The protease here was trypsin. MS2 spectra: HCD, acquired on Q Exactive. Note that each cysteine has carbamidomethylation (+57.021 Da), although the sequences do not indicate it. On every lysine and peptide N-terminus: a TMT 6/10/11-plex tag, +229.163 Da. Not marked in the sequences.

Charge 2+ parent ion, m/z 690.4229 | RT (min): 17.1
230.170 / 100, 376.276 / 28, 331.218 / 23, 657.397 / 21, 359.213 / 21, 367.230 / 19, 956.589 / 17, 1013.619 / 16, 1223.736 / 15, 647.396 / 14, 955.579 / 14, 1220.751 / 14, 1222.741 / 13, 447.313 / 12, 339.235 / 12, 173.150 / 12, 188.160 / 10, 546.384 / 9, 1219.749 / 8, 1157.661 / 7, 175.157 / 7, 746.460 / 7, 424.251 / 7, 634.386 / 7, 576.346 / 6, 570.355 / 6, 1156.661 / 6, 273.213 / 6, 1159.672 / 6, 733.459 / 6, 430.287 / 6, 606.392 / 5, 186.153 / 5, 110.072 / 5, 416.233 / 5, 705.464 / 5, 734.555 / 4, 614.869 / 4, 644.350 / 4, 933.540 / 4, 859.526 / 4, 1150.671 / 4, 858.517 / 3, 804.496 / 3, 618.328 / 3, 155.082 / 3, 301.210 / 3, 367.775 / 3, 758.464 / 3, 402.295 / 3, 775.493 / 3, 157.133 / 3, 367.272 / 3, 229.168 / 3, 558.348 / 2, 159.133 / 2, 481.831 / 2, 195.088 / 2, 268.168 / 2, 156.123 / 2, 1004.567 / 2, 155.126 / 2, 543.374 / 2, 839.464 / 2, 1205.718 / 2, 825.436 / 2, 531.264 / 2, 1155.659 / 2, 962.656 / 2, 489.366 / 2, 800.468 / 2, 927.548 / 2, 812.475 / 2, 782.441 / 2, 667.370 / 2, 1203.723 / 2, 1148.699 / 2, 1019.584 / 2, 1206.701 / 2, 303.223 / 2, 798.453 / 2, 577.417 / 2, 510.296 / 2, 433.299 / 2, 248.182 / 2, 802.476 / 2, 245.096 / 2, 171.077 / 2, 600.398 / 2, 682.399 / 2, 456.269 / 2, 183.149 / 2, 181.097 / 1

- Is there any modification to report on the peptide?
  No modification to report.

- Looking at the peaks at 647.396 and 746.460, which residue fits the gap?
  The spacing of 99.064 matches valine (V), whose residue mass is 99.068.

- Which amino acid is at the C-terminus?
  It is lysine (K).

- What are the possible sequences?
    HGPLVAEAK: 0.99

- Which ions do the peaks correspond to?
  110.072	imm H
230.170	whole tag
268.168	GPL internal
339.235	a1
367.230	b1
376.276	y1
424.251	b2
430.287	y2-NH3
447.313	y2
510.296	PLVAE internal
558.348	y3-H2O
606.392	a4
634.386	b4
647.396	y4
705.464	a5
733.459	b5
746.460	y5
804.496	b6
933.540	b7
956.589	y7
1004.567	b8
1013.619	y8
Probable co-eluting peptide: TVIGPDGHK (2+, m/z 691.41): b3 543.374, y3 570.355, y5 782.441, b6 812.475, y6 839.464